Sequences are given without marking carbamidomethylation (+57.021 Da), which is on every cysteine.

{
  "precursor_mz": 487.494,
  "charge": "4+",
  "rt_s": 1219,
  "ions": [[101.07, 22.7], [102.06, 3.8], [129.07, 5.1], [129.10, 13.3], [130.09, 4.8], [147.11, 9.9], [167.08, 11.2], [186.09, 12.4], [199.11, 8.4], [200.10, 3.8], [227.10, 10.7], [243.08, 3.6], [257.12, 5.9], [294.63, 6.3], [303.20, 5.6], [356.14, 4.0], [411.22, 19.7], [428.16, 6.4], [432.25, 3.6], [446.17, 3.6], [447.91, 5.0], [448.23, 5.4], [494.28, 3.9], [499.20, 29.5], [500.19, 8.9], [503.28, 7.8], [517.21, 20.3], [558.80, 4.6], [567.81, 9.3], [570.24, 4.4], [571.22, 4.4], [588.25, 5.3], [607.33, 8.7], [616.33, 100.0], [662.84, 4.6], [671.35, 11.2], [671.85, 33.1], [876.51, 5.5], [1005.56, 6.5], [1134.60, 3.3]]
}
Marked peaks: 147.11 is y1 | 303.20 is y3 | 432.25 is y4 | 876.51 is y8 | 1005.56 is y9 | 503.28 is y9^2+ | 1134.60 is y10 | 567.81 is y10^2+ | 616.33 is y11^2+ | 411.22 is y11^3+ | 446.17 is b4 | 517.21 is b5 | 588.25 is b6 | 129.10 is y1-18 | 130.09 is y1-17 | 494.28 is y9-18^2+ | 558.80 is y10-18^2+ | 607.33 is y11-18^2+ | 671.35 is y12-18^2+ | 671.85 is y12-17^2+ | 243.08 is b2-18 | 428.16 is b4-18 | 499.20 is b5-18 | 570.24 is b6-18 | 571.22 is b6-17 | 102.06 is a1 | 186.09 is int AN | 199.11 is int PE-28 | 200.10 is int AQ | 227.10 is int PE | 257.12 is int ANA | 356.14 is int PEE | 101.07 is Q immonium
What it could be:
#1 EMANAAQPEESTKKEGVK	high
Chemical formula: C80H135N23O31S
Theoretical neutral mass: 1945.9415 Da

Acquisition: The biological material was derived from Homo sapiens. Sample conditions: strain: HEK293T; medium: DMEM with 10% fetal calf serum and 2 mM glutamine; method: Q Exactive, HCD, label-free. The peptides come from proteins digested with trypsin. Fragmentation | HCD.